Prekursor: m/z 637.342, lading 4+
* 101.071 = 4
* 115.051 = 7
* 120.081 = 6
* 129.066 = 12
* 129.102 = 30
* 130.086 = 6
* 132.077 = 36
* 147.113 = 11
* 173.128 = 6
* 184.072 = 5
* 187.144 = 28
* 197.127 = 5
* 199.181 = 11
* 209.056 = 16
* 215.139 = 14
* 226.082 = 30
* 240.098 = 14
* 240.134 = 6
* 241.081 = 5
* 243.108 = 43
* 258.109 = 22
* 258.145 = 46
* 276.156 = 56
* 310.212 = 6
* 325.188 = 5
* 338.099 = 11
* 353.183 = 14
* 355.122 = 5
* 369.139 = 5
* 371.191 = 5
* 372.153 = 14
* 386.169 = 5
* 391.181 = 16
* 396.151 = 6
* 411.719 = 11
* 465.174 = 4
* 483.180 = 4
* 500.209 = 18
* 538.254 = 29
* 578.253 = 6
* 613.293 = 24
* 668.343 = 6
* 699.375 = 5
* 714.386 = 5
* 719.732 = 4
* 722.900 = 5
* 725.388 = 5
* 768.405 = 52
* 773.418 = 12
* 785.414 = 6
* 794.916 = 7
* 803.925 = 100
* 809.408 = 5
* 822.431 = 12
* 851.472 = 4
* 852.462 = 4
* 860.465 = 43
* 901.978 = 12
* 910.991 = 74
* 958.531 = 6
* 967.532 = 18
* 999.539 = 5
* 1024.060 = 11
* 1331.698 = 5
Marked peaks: 147.113 -> y1, 276.156 -> y2, 391.181 -> y3, 538.254 -> y4, 822.431 -> y7, 411.719 -> y7²⁺, 668.343 -> y11²⁺, 768.405 -> y13²⁺, 803.925 -> y14²⁺, 860.465 -> y15²⁺, 910.991 -> y16²⁺, 967.532 -> y17²⁺, 1024.060 -> y18²⁺, 243.108 -> b2, 372.153 -> b3, 500.209 -> b4, 613.293 -> b5, 129.102 -> y1-H2O, 130.086 -> y1-NH3, 258.145 -> y2-H2O, 794.916 -> y14-H2O²⁺, 851.472 -> y15-H2O²⁺, 901.978 -> y16-H2O²⁺, 958.531 -> y17-H2O²⁺, 226.082 -> b2-NH3, 355.122 -> b3-NH3, 483.180 -> b4-NH3, 809.408 -> b7-H2O, 187.144 -> internal-LT-CO, 197.127 -> internal-LT-H2O, 215.139 -> internal-LT, 240.098 -> internal-QE-H2O, 258.109 -> internal-QE, 353.183 -> internal-EQL-H2O, 371.191 -> internal-EQL, 386.169 -> internal-QEQ, 101.071 -> Q immonium, 120.081 -> F immonium
Peptide: NQEQLLTLASILREDGKVFDEK
How sure: 0.99
Modified residues: none; Molecular formula: C111H184N30O38; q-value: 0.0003; Source protein: Heme-binding protein 2 (HEBP2, Q9Y5Z4); Location: 151-172; Order not fixed by the main ion series: N1-Q2, S10-I11, L12-D15, G16-V18

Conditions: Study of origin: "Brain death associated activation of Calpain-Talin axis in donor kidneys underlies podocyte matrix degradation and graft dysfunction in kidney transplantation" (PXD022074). Material from Homo sapiens was analysed. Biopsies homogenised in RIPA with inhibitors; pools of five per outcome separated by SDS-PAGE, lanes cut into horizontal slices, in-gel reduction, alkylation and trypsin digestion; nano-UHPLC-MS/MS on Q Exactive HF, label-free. Sample conditions: run type: fraction series; material: kidney cortex biopsy, pooled; fraction: gel slice 18. Digest: trypsin. Instrument for these spectra: Q Exactive HF.